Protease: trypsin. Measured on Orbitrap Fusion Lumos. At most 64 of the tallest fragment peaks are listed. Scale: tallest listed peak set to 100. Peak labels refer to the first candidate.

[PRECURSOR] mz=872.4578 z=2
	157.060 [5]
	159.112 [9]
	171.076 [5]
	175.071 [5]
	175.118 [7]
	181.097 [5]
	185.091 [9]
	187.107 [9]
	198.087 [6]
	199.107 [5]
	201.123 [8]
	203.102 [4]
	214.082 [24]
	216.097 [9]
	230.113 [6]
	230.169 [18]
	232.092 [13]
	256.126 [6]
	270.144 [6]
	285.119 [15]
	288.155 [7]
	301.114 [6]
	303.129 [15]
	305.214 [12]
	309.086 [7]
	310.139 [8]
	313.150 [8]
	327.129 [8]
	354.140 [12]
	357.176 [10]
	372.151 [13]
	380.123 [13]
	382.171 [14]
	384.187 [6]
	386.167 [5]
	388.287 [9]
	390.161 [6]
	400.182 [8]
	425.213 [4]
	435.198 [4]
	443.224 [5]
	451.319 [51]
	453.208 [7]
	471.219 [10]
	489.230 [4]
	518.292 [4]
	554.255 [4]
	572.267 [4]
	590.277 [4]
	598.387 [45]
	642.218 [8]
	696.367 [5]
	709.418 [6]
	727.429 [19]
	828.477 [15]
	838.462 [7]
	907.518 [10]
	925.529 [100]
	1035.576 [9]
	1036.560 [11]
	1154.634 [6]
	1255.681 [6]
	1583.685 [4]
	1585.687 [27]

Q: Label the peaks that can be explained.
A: 451.319 y1 +K(+304.21) | 598.387 y2 +F | 727.429 y3 +E | 828.477 y4 +T | 925.529 y5 +P | 1154.634 y7 +TQ | 1255.681 y8 +T | 175.071 b2 +SS | 232.092 b3 +G | 303.129 b4 +A | 390.161 b5 +S | 489.230 b6 +V | 590.277 b7 +T | 709.418 y3-H2O | 907.518 y5-H2O | 1035.576 y6-H2O | 1036.560 y6-NH3 | 157.060 b2-H2O | 214.082 b3-H2O | 285.119 b4-H2O | 372.151 b5-H2O | 471.219 b6-H2O | 572.267 b7-H2O | 159.112 int(SV-CO) | 181.097 int(PT-H2O) | 185.091 int(TT-H2O) | 187.107 int(SV) | 198.087 int(SGA-H2O) | 199.107 int(PT) | 201.123 int(VT) | 203.102 int(TT) | 216.097 int(SGA) | 230.113 int(TQ) | 270.144 int(SVT-H2O) | 288.155 int(SVT) | 305.214 intact tag

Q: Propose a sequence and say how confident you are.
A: SSGASVTTQPTEFK(+304.21) 99%